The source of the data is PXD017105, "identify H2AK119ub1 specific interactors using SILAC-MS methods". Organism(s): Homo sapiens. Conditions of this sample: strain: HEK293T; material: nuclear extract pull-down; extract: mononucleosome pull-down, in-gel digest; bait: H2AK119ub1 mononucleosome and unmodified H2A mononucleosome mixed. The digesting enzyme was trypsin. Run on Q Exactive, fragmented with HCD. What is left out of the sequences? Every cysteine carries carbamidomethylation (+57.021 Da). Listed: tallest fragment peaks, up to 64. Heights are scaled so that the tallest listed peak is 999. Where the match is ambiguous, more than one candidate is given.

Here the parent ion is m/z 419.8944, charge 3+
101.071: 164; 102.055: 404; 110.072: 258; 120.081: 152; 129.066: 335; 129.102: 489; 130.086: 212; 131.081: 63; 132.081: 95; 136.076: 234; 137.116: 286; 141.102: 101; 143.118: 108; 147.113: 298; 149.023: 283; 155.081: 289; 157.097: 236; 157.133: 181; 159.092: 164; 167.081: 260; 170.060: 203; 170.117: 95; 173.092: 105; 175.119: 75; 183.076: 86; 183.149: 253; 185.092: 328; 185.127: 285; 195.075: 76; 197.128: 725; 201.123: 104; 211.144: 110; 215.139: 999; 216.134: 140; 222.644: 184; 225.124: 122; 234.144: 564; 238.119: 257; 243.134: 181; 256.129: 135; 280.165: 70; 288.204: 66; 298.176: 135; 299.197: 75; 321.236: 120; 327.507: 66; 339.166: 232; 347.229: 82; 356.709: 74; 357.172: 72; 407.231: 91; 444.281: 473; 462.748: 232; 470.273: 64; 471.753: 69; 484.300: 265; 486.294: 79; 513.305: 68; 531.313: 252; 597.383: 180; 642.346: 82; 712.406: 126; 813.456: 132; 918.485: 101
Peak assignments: {"y(1)": 147.11, "y(2)": 234.14, "y(3)": 347.23, "y(4)": 444.28, "y(4)²⁺": 222.64, "y(5)": 531.31, "y(9)": 918.49, "b(2)": 243.13, "y(1)-H2O": 129.10, "y(1)-NH3": 130.09, "y(2)-H2O": 216.13, "y(5)-H2O": 513.31, "y(6)-NH3": 642.35, "y(8)-H2O²⁺": 407.23, "b(2)-H2O": 225.12, "a(1)": 102.06, "a(2)": 215.14, "PSA-H2O internal": 238.12, "PSA internal": 256.13, "IPS-H2O internal": 280.17, "IPS internal": 298.18, "immonium Q": 101.07}
Suggested sequence: EIPSATQSPISK (very strong, 99%)
Chemical formula: C54H92N14O20; Monoisotopic mass: 1256.6612 Da; Error: +0.1 ppm; Intensity explained: 43%; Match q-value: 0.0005; Protein: Myb-binding protein 1A (MYBBP1A, Q9BQG0); Position in protein: 1156-1167; Taxon: Homo sapiens; Measured neutral mass: 1256.661 Da; Residues the ladder does not order: E1-I2, S4-Q7